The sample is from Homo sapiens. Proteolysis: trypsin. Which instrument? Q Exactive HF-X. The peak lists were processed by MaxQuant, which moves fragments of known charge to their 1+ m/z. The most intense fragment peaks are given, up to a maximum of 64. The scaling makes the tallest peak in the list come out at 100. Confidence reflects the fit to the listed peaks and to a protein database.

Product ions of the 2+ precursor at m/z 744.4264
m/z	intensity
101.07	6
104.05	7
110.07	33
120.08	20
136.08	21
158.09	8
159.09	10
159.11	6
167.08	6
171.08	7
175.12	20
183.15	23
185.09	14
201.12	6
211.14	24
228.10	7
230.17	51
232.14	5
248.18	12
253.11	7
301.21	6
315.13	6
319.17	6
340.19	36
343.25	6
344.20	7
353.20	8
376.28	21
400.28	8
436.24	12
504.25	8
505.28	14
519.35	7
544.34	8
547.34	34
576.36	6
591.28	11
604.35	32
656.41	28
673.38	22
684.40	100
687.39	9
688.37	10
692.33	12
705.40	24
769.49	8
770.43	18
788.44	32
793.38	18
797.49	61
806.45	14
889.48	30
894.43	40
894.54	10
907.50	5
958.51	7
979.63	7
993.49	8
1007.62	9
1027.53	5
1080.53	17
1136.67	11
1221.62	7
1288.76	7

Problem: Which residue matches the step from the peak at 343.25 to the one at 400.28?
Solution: The two peaks differ by 57.03; this matches glycine (G), residue mass 57.02.

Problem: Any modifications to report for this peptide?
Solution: Yes, report a TMT 6/10/11-plex tag on the N-terminus.

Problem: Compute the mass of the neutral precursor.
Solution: Mass (neutral) 1486.838 Da, computed as (m/z − 1.00728) × 2.

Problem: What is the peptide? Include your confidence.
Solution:
#1 [TMT6plex]-LGFHLPLEVAY (99%)

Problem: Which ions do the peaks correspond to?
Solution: 343.25 [b1], 400.28 [b2], 547.34 [b3], 684.40 [b4], 797.49 [b5], 894.54 [b6], 1007.62 [b7], 1136.67 [b8], 1288.76 [b10-H2O], 519.35 [a3], 656.41 [a4], 769.49 [a5], 979.63 [a7], 340.19 [internal PLE], 110.07 [H immonium], 120.08 [F immonium], 136.08 [Y immonium], 230.17 [cleaved tag]